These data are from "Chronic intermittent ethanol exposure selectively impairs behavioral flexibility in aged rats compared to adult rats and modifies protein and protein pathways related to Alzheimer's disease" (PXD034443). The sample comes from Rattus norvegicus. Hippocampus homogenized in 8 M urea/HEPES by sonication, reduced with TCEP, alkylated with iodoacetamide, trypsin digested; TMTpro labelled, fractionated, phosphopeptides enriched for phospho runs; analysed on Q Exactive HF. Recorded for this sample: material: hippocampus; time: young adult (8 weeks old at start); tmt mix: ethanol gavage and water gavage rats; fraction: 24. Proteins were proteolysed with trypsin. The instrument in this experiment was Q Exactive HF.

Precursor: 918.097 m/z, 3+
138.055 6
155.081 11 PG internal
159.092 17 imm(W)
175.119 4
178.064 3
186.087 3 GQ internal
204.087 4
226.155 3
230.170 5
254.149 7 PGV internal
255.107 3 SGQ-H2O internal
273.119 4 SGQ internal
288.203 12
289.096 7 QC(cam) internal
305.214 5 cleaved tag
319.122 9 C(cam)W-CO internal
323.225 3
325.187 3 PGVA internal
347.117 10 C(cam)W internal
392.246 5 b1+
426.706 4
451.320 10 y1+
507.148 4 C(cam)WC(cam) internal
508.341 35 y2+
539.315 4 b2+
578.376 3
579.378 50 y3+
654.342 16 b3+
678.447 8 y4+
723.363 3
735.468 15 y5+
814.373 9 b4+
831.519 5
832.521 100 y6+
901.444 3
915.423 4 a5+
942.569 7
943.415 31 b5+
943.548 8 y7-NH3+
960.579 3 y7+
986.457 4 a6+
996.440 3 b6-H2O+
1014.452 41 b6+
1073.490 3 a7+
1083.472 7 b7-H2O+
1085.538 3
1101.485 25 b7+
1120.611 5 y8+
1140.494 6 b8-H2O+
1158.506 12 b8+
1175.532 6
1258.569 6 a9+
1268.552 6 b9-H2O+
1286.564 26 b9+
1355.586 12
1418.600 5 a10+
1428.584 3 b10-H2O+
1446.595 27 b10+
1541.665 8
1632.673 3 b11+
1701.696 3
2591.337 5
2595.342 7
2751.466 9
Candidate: (tmtpro)-SFDC(cam)EASGQC(cam)WC(cam)QPGVAGK(tmtpro)
Assignment confidence: very high
Close rivals: none
Molecular formula: C104[13C]14H180N28[15N]4O37S3
Explained intensity: 83%
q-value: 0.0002
Precursor neutral mass: 2751.269 Da
Order not shown by the fragments: none